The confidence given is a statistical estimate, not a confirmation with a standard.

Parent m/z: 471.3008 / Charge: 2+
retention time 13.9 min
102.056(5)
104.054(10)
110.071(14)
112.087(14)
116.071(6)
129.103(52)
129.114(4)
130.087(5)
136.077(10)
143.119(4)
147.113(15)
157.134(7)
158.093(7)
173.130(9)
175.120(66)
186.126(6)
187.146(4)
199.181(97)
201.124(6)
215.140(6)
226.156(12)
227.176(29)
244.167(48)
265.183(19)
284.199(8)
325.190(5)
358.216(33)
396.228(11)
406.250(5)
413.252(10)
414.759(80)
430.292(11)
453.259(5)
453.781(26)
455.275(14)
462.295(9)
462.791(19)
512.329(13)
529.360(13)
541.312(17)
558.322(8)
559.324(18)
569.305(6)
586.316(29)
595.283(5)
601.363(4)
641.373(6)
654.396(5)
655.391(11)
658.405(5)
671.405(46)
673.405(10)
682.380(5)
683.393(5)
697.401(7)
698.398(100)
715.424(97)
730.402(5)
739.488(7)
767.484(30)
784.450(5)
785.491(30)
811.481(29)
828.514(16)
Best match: LLGEVVRR
Assignment confidence: 0.99
Other candidates: none close
Molecular formula: C41H76N14O11; Theoretical neutral mass: 940.5818 Da; Species: Nitratidesulfovibrio vulgaris; Precursor neutral mass: 940.587 Da; Order not fixed by the main ion series: V6-R7
Labelled peaks: 175.120 -> y1 | 430.292 -> y3 | 529.360 -> y4 | 265.183 -> y4 2+ | 658.405 -> y5 | 715.424 -> y6 | 358.216 -> y6 2+ | 828.514 -> y7 | 414.759 -> y7 2+ | 227.176 -> b2 | 284.199 -> b3 | 767.484 -> b7 | 158.093 -> y1-NH3 | 512.329 -> y4-NH3 | 641.373 -> y5-NH3 | 698.398 -> y6-NH3 | 811.481 -> y7-NH3 | 406.250 -> y7-NH3 2+ | 199.181 -> a2 | 739.488 -> a7 | 462.295 -> parent-H2O 2+ | 462.791 -> parent-NH3 2+ | 102.056 -> Imm-E | 112.087 -> Imm-R-NH3 | 129.114 -> Imm-R

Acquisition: Species listed for the study: Nitratidesulfovibrio vulgaris str. Hildenborough and Methanococcus maripaludis S2. The sample: material: whole cells; medium: CCMA medium, anaerobic, 37 °C; time: stationary phase. Enzymatic digestion was performed using trypsin. Instrument: Orbitrap Exploris 480 (fragmentation by HCD).